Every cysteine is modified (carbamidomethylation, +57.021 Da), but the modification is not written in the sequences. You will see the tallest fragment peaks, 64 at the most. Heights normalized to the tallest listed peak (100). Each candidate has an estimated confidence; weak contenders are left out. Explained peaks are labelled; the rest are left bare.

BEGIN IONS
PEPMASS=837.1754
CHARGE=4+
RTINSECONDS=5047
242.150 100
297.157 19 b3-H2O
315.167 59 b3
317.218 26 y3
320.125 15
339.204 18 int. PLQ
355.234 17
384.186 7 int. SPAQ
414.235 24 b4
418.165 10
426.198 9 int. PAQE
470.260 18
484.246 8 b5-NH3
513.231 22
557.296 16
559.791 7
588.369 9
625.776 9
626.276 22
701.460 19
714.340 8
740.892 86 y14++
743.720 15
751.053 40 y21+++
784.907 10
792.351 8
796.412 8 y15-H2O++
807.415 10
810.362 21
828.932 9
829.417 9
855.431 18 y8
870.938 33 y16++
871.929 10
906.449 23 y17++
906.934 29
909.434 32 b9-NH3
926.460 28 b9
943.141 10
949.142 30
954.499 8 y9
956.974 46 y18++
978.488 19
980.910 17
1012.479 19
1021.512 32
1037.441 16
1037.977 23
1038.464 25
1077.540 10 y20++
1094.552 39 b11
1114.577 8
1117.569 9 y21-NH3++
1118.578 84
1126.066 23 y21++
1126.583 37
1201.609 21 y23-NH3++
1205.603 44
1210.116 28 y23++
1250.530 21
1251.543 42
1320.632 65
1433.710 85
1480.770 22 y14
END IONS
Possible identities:
- NSLVSPAQEPAPLQTAMEPQTTVVHNATDGIK selected as M+1	0.90
Mods: none
Monoisotopic mass: 3343.6718 Da
Intensity explained: 40%
Protein: Calcium/calmodulin-dependent protein kinase type II subunit gamma (CAMK2G, Q13555)
Residues: 348-379
Protein's organism: Homo sapiens
Precursor neutral mass: 3344.672 Da (M+1 peak)

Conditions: The sample was obtained from Homo sapiens. Experimental condition: strain: U2OS; treatment: untreated; time: 0 h; extract: His10-SUMO-2 conjugate purification (denaturing). Cleaved with trypsin. Fragmentation = HCD.